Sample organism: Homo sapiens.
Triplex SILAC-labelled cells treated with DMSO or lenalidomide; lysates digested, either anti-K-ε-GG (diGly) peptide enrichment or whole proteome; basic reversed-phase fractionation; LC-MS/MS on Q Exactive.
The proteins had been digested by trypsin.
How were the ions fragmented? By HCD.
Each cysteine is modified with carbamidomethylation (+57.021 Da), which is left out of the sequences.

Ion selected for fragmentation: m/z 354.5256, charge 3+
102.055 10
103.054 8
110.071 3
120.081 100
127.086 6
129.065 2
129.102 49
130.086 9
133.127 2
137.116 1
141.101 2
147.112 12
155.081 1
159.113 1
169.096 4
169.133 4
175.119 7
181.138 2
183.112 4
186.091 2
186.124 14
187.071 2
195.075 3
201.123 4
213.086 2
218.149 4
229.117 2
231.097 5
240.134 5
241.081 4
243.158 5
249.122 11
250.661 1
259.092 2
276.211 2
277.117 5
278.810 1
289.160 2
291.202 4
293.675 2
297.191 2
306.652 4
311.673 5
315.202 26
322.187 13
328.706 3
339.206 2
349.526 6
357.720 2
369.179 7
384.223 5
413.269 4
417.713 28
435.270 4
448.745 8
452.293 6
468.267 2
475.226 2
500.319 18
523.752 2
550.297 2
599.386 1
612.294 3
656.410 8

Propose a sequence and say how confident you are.
FEEGVGKPAK
Posterior probability: 99%
Runners-up: none found

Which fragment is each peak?
- 102.055: Imm-E
- 120.081: Imm-F
- 129.102: y1-H2O
- 130.086: y1-NH3
- 141.101: internal-PA-CO
- 147.112: y1
- 169.096: internal-PA
- 186.124: internal-GK
- 187.071: internal-EG
- 201.123: y2-NH3
- 218.149: y2
- 231.097: internal-EE-CO
- 241.081: internal-EE-H2O
- 249.122: a2
- 250.661: y5++
- 259.092: internal-EE
- 277.117: b2
- 297.191: y3-H2O
- 315.202: y3
- 328.706: y7++
- 384.223: y8-H2O++
- 448.745: y9-H2O++
- 500.319: y5
- 599.386: y6
- 656.410: y7

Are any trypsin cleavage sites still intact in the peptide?
It has none.

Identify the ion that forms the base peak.
At m/z 120.081 the ion is Imm-F, which denotes the immonium ion of phenylalanine.

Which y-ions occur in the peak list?
y1, y2, y3, y5, y6 and y7.